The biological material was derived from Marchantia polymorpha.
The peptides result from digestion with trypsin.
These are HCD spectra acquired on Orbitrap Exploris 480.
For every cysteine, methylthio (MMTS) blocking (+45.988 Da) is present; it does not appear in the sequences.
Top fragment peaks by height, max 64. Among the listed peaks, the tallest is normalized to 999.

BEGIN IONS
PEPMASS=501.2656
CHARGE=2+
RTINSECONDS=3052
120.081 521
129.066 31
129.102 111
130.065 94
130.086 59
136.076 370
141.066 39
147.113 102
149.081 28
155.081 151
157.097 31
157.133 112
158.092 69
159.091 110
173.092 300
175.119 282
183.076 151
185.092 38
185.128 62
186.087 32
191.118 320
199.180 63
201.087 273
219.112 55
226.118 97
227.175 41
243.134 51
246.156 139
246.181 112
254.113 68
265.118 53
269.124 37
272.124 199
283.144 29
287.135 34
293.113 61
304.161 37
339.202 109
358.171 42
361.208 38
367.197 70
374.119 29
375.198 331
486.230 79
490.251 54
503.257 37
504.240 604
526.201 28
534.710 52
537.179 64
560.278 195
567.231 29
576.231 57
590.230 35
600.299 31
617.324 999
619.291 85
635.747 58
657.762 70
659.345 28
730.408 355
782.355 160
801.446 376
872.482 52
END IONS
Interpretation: EAALLEAER, firm
Chemical formula: C42H72N12O16
Mass error: -2.3 ppm
Explained intensity: 56%
Cleavages seen: 8 of 8
Precursor neutral mass: 1000.517 Da
Order not shown by the fragments: none
Marked peaks:
| m/z | ion |
|---|---|
| 617.32 | y5 |
| 504.24 | y4 |
| 801.45 | y7 |
| 730.41 | y6 |
| 375.20 | y3 |
| 173.09 | a2 |
| 175.12 | y1 |
| 201.09 | b2 |
| 272.12 | b3 |
| 183.08 | b2-H2O |
| 157.13 | int AL-CO |
| 486.23 | y4-H2O |
| 367.20 | b4-H2O |
| 158.09 | y1-NH3 |
| 254.11 | b3-H2O |
| 199.18 | int LL-CO |
| 185.13 | int AL |
| 872.48 | y8 |
| 243.13 | int LE |
| 358.17 | y3-NH3 |
| 227.18 | int LL |
| 304.16 | y2 |
| 287.14 | y2-NH3 |
| 600.30 | y5-NH3 |